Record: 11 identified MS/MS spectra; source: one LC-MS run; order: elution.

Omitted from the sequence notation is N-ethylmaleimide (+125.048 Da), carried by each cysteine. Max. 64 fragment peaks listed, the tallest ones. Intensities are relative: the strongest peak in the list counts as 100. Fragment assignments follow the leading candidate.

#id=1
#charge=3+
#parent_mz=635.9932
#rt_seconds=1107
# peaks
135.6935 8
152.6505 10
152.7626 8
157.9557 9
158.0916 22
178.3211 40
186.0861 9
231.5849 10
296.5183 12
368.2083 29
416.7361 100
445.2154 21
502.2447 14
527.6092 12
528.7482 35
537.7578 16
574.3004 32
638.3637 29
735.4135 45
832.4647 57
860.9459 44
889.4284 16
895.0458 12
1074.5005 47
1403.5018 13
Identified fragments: y6 = 638.36, y7 = 735.41, y7 2+ = 368.21, y8 = 832.46, y8 2+ = 416.74, y16 2+ = 860.95, y16 3+ = 574.30, b2 = 186.09, b9 2+ = 502.24, b10 = 1074.50, b10 2+ = 537.76, b10-H2O 2+ = 528.75, a2 = 158.09
Likeliest peptide: NAPPRHENSAPPPAPPTR
Conf.: 90%
Close rivals: none found
Modified residues: none
Chemical formula: C82H128N28O25
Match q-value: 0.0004
Protein: tRNA-splicing endonuclease subunit Sen54 N-terminal domain-containing protein (FGENESH: predicted gene_10.212, A0A0K3CIM4)
Residues: 422-439

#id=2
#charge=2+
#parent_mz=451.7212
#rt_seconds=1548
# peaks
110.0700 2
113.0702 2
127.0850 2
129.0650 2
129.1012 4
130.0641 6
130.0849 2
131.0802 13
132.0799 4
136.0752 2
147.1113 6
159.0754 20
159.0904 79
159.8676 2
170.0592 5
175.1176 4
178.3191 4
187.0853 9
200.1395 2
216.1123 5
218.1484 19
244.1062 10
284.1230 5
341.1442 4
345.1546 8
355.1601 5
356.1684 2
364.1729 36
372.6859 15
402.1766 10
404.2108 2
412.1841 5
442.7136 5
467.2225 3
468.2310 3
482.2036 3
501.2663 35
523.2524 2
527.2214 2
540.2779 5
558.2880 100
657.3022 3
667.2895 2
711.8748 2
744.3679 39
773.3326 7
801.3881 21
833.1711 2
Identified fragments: y1 = 147.11, y2 = 218.15, y4 = 404.21, y5 = 501.27, y6 = 558.29, y7 = 744.37, y7 2+ = 372.69, y8 = 801.39, b2 = 159.08, b3 = 345.15, b4 = 402.18, y1-H2O = 129.10, y1-NH3 = 130.08, y2-H2O = 200.14, y6-H2O = 540.28, y7-NH3 2+ = 364.17, b7-H2O = 667.29, a2 = 131.08, p-H2O 2+ = 442.71, int GW-CO = 216.11, int GW = 244.11, int PGE = 284.12, int GPGE = 341.14, int PGEA = 355.16, W immonium = 159.09
Likeliest peptide: TGWGPGEAK
Conf.: 99%
Close rivals: none found
Modified residues: none
Chemical formula: C40H59N11O13
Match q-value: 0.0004

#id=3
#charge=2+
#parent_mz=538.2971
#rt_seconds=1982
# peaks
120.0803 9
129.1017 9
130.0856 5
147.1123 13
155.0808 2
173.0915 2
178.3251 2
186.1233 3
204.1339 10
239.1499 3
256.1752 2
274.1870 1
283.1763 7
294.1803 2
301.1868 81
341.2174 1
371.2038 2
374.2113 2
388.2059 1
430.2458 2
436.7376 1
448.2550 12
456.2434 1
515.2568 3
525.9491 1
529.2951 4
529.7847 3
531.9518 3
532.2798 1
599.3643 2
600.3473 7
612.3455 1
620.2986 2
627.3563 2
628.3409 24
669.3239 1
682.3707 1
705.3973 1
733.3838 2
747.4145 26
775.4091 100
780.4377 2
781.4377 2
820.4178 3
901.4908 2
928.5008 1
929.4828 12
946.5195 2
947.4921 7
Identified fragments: y1 = 147.11, y2 = 204.13, y3 = 301.19, y4 = 448.26, y7 = 705.40, y8 = 820.42, b2 = 256.18, b3 = 371.20, b5 = 515.26, b6 = 628.34, b7 = 775.41, b7 2+ = 388.21, b8 2+ = 436.74, b9 = 929.48, y1-H2O = 129.10, y1-NH3 = 130.09, y2-H2O = 186.12, y3-H2O = 283.18, y4-H2O = 430.25, b2-NH3 = 239.15, b9-H2O 2+ = 456.24, a6 = 600.35, a7 = 747.41, a9 = 901.49, p-H2O 2+ = 529.30, p-NH3 2+ = 529.78, int PG = 155.08, F immonium = 120.08
Likeliest peptide: VRDSGIFPGK
Conf.: 99%
Close rivals: none found
Modified residues: none
Chemical formula: C48H78N14O14
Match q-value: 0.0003

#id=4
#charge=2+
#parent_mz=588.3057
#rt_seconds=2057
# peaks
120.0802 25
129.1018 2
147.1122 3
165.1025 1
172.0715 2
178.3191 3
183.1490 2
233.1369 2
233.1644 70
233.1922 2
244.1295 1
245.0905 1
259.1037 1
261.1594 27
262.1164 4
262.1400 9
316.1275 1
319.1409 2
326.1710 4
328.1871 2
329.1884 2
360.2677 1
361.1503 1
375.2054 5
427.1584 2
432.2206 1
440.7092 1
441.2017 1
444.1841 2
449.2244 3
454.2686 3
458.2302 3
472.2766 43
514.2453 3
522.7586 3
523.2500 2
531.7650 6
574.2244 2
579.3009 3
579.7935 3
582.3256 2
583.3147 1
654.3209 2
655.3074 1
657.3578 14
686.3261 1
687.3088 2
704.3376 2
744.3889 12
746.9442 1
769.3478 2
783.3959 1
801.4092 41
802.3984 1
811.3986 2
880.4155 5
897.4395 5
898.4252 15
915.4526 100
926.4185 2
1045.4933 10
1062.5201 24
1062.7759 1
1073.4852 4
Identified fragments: y1 = 147.11, y2 = 262.14, y4 = 472.28, y6 = 657.36, y7 = 744.39, y8 = 801.41, y9 = 915.45, y9 2+ = 458.23, y10 = 1062.52, y10 2+ = 531.77, b2 = 261.16, b3 = 375.21, b4 = 432.22, b7 = 704.34, y1-H2O = 129.10, y2-H2O = 244.13, y4-H2O = 454.27, y5-H2O = 582.33, y5-NH3 = 583.31, y8-H2O = 783.40, y9-NH3 = 898.43, y9-H2O 2+ = 449.22, y10-NH3 = 1045.49, y10-H2O 2+ = 522.76, y10-NH3 2+ = 523.25, b7-H2O = 686.33, b7-NH3 = 687.31, b9-NH3 = 897.44, a2 = 233.16, p-H2O 2+ = 579.30, p-NH3 2+ = 579.79, int NG = 172.07, int NGS = 259.10, int FN = 262.12, int NGSG = 316.13, int FNG = 319.14, int PID = 326.17, F immonium = 120.08
Likeliest peptide: IFNGSGQPIDK
Conf.: 99%
Close rivals: none found
Modified residues: none
Chemical formula: C52H82N14O17
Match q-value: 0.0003

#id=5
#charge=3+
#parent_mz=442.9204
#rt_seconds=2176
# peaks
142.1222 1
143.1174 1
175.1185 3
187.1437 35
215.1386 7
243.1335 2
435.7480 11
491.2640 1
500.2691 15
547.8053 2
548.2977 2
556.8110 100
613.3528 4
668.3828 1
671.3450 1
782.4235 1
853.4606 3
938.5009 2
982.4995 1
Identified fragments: y1 = 175.12, y8 2+ = 435.75, y9 2+ = 500.27, y10 2+ = 556.81, y11 2+ = 613.35, b2 = 215.14, y6-NH3 = 668.38, y7-NH3 = 782.42, y8-NH3 = 853.46, y9-NH3 = 982.50, y9-H2O 2+ = 491.26, y10-H2O 2+ = 547.81, y10-NH3 2+ = 548.30, a2 = 187.14, int LE = 243.13
Likeliest peptide: TILEANSRPGLR
Conf.: 90%
Close rivals: none found
Modified residues: none
Chemical formula: C56H99N19O18
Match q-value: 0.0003

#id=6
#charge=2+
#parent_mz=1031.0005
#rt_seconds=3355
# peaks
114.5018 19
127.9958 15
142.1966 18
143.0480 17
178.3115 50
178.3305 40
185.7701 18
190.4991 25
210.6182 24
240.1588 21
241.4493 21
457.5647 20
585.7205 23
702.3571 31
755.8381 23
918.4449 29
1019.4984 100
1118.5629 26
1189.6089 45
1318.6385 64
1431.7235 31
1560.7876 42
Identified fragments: y9 = 918.44, y10 = 1019.50, y11 = 1118.56, y12 = 1189.61, y13 = 1318.64, y14 = 1431.72, y15 = 1560.79
Likeliest peptide: EASNVEIEAVTGDNASEVVK
Conf.: 90%
Close rivals: none found
Modified residues: none
Chemical formula: C85H141N23O36
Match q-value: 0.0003
Protein: Ornithine cyclodeaminase (FGENESH: predicted gene_6.406, A0A0K3CF91)
Residues: 158-177

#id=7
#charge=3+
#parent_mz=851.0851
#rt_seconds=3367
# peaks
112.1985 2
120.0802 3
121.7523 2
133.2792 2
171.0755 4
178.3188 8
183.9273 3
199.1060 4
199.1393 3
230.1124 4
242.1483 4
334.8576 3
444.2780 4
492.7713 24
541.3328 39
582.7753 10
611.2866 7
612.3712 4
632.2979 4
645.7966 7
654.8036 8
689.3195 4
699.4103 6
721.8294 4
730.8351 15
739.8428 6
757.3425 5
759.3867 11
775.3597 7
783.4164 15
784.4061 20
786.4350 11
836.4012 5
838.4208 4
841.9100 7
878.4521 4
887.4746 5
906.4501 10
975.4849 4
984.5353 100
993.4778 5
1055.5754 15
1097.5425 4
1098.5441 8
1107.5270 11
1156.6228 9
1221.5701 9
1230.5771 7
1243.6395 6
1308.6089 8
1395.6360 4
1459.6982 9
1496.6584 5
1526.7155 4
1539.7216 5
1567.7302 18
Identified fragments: y4 = 444.28, y5 = 541.33, y6 = 612.37, y7 = 699.41, y8 = 786.44, y9 = 887.47, y10 = 984.54, y10 2+ = 492.77, y11 = 1055.58, y12 = 1156.62, y13 = 1243.64, b7 = 759.39, b8 = 906.45, b9 = 993.48, b10 = 1107.53, b11 2+ = 582.78, b12 = 1221.57, b12 2+ = 611.29, b13 = 1308.61, b13 2+ = 654.80, b14 = 1395.64, b15 = 1496.66, b16 = 1567.73, b9-H2O = 975.48, b13-H2O 2+ = 645.80, b14-H2O 2+ = 689.32, b15-H2O 2+ = 739.84, b16-H2O 2+ = 775.36, a8 = 878.45, a16 = 1539.72, int PT = 199.11, F immonium = 120.08
Likeliest peptide: RPSLSSMFSNGGSSTAPTSSAPPSIK
Conf.: 99%
Close rivals: none found
Modified residues: none
Chemical formula: C107H175N31O39S
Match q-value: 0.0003

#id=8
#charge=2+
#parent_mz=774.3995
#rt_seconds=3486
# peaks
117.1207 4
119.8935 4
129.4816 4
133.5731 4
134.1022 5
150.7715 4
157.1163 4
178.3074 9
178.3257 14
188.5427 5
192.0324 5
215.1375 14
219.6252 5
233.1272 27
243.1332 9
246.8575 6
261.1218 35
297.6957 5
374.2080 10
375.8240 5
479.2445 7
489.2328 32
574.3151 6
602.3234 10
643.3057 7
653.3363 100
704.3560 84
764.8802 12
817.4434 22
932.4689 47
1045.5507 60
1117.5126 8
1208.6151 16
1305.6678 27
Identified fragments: y5 = 479.24, y7 = 704.36, y8 = 817.44, y9 = 932.47, y10 = 1045.55, y11 = 1208.62, y12 = 1305.67, y12 2+ = 653.34, b2 = 243.13, a2 = 215.14, int PY-CO = 233.13, int PY = 261.12, int PYI = 374.21, int PYID = 489.23
Likeliest peptide: LEPYIDIPQSSASK
Conf.: 99%
Close rivals: none found
Modified residues: none
Chemical formula: C69H110N16O24
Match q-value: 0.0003
Protein: BY PROTMAP: gi|472582498|gb|EMS20184.1| B-block binding subunit of TFIIIC family protein [Rhodosporidium toruloides NP11] gi|647402374|emb|CDR48628.1| RHTO0S19e01068g1_1 [Rhodosporidium toruloides] (FGENESH: predicted gene_13.186, A0A0K3CPW1)
Residues: 775-788

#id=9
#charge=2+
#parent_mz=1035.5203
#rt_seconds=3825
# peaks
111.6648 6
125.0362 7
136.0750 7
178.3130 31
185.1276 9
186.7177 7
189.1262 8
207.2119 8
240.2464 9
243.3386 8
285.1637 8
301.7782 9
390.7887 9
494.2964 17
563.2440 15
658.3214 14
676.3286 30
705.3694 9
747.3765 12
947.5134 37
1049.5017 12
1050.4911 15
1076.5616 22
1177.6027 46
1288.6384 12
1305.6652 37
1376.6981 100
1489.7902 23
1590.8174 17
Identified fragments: y4 = 494.30, y9 = 947.51, y10 = 1076.56, y11 = 1177.60, y12 = 1305.67, y13 = 1376.70, y14 = 1489.79, y15 = 1590.82, y12-NH3 = 1288.64, b6-H2O = 563.24, b7-H2O = 676.33, int IA = 185.13, Y immonium = 136.08
Likeliest peptide: GTSYATIAQTEGPEAVYAIK
Conf.: 90%
Close rivals: none found
Modified residues: none
Chemical formula: C92H144N22O32
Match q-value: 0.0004

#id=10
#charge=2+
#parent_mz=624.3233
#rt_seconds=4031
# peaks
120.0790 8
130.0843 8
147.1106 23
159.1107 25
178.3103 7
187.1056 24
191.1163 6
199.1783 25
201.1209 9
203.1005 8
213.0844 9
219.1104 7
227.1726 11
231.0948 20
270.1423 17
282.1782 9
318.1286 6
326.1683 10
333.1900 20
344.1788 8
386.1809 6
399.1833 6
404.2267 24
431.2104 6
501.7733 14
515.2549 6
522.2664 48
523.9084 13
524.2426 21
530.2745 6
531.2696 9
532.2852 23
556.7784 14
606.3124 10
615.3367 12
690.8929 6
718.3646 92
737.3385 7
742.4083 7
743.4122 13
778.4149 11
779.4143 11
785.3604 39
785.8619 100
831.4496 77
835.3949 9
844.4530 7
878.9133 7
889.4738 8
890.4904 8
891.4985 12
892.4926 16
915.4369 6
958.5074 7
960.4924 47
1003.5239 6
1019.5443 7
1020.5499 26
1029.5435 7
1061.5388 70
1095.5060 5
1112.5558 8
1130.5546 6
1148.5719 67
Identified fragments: y1 = 147.11, y2 = 333.19, y3 = 404.23, y4 = 532.29, y5 = 718.36, y6 = 831.45, y7 = 960.49, y8 = 1061.54, y8 2+ = 531.27, y9 = 1148.57, b2 = 187.11, b5 = 530.27, b8 = 915.44, y1-NH3 = 130.08, y4-NH3 = 515.25, y8-H2O 2+ = 522.27, y9-H2O = 1130.55, b3-H2O = 270.14, b4-H2O = 399.18, a2 = 159.11, int TE-CO = 203.10, int TE-H2O = 213.08, int TE = 231.09, int STE = 318.13, int TEL-H2O = 326.17, int TEL = 344.18, int WQA = 386.18, int STEL = 431.21
Likeliest peptide: VSTELWQAWK
Conf.: 99%
Close rivals: none found
Modified residues: none
Chemical formula: C59H86N14O16
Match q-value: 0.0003

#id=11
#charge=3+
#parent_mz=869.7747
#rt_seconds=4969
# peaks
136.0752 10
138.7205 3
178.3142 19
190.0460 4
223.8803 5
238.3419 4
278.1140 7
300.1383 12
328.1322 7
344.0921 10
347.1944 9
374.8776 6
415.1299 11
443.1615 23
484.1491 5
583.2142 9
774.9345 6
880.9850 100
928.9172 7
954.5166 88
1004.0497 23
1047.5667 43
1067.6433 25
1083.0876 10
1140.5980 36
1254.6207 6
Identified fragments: y3 = 347.19, y11 = 1067.64, y16 2+ = 774.93, y18 2+ = 880.99, y19 2+ = 954.52, y20 2+ = 1004.05, y21 2+ = 1047.57, y22 2+ = 1083.09, y23 2+ = 1140.60, y24 2+ = 1254.62, b2 = 328.13, b3 = 443.16, b5-H2O = 583.21, a2 = 300.14, int CD = 344.09, int CDA = 415.13
Likeliest peptide: VCDASVFPDTVSGHPVAAVIAVAEK
Conf.: 90%
Close rivals: none found
Modified residues: only the fixed ones
Chemical formula: C116H183N29O37S
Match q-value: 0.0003

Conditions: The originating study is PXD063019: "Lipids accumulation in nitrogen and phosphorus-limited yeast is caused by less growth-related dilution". Species in the dataset: Yarrowia lipolytica and Rhodotorula toruloides. The study tests whether lipid accumulation in nitrogen- or phosphorus-limited oleaginous yeasts comes from higher lipid biosynthetic flux or from less dilution by growth, using 13C-glucose tracing and quantitative proteomics in Rhodotorula toruloides and Yarrowia lipolytica. These runs are label-free, absolute-quantification proteomics of R. toruloides lysate spiked with the UPS2 standard and fractionated by reverse-phase HPLC. The proteins underwent trypsin digestion. The technique used to fragment the peptides was HCD.